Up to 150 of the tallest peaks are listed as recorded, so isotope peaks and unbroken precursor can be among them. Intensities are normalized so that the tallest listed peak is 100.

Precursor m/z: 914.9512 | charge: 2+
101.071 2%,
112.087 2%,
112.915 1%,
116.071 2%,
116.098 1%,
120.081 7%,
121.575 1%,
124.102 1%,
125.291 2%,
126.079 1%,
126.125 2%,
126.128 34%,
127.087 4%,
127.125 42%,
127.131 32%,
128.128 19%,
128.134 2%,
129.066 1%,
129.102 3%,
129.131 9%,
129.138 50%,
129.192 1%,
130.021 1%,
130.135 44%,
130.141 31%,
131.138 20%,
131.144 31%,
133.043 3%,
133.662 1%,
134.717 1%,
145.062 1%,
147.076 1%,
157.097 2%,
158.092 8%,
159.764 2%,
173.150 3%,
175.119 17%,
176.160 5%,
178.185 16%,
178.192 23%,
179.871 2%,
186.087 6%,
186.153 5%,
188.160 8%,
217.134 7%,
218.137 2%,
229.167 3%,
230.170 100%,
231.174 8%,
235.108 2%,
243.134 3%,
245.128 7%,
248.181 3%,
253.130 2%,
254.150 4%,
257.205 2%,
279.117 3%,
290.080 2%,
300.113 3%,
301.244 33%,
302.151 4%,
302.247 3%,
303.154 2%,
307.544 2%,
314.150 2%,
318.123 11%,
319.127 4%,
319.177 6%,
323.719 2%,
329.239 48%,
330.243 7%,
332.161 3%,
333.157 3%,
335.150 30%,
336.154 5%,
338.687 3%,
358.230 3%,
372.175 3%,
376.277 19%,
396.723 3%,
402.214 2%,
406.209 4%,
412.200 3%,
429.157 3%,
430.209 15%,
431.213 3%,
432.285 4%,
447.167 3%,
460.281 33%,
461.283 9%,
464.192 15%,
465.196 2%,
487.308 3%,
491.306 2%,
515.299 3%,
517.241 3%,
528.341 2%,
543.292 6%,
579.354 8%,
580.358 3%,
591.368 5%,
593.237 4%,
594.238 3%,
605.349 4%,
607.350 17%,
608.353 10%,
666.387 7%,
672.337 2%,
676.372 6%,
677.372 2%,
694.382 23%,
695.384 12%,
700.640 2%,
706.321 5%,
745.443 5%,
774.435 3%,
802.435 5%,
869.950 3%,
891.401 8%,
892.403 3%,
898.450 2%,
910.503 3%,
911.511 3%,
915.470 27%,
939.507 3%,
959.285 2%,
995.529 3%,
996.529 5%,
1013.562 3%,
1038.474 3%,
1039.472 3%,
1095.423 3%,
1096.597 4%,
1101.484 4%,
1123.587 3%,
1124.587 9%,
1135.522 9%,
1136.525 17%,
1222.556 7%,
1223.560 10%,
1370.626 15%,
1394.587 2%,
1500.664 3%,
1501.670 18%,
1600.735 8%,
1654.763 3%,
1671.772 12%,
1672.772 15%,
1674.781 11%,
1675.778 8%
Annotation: y1 175.119, y2 335.150, y3 464.192, y4 593.237, y5 706.321, y7 891.401, y8 1038.474, y9 1135.522, y10 1222.556, y12 1500.664, b1 329.239, b2 460.281, b3 607.350, b4 694.382, b7 995.529, b8 1123.587, y1-NH3 158.092, y2-NH3 318.123, y3-NH3 447.167, b4-H2O 676.372, a1 301.244, a2 432.285, a3 579.354, a4 666.387, int. PFG 302.151, int. FSP-H2O 314.150, int. FSP 332.161, int. FGQ 333.157, int. IEE 372.175, int. PFGQ 430.209, int. PFGQI 543.292, int. PFGQIE 672.337, imm(Q) 101.071, imm(R-NH3) 112.087, imm(F) 120.081, imm(C(cam)) 133.043, intact tag 230.170, reporter 126.125, reporter 126.128, reporter 127.125, reporter 127.131, reporter 128.128, reporter 128.134, reporter 129.131, reporter 129.138, reporter 130.135, reporter 130.141, reporter 131.138, reporter 131.144, intact tag iso1 231.174, a1 iso1 302.247, y2-NH3 iso1 319.127, b1 iso1 330.243, y2 iso1 336.154, int. PFGQ iso1 431.213, b2 iso1 461.283, y3 iso1 465.196, a3 iso1 580.358, y4 iso1 594.238, b3 iso1 608.353, b4-H2O iso1 677.372, b4 iso1 695.384, y7 iso1 892.403, y8 iso1 1039.472, y10 iso1 1223.560
Peptide: (tmt)-VMFSPFGQIEEC(cam)R 0.99
Modified residues: a TMT 6/10/11-plex tag on the N-terminus and carbamidomethylation on C12; Elemental formula: C78[13C]4H126N19[15N]O23S2; Calculated mass: 1827.8851 Da; Share of listed intensity explained: 68%; Bonds covered: 12 of 12; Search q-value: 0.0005; Residues whose order the peaks leave open: none

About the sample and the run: Material from Homo sapiens was analysed. Micro-dissected arteriolar rings lysed in urea/thiourea/CHAPS buffer, FASP tryptic digestion, TMT 10-plex labelling, pooled, high-pH reverse-phase offline fractionation, low-pH nano-LC-MS/MS with data-dependent top-15 HCD on Orbitrap. Proteins were proteolysed with trypsin. Recorded with HCD fragmentation (instrument: Q Exactive).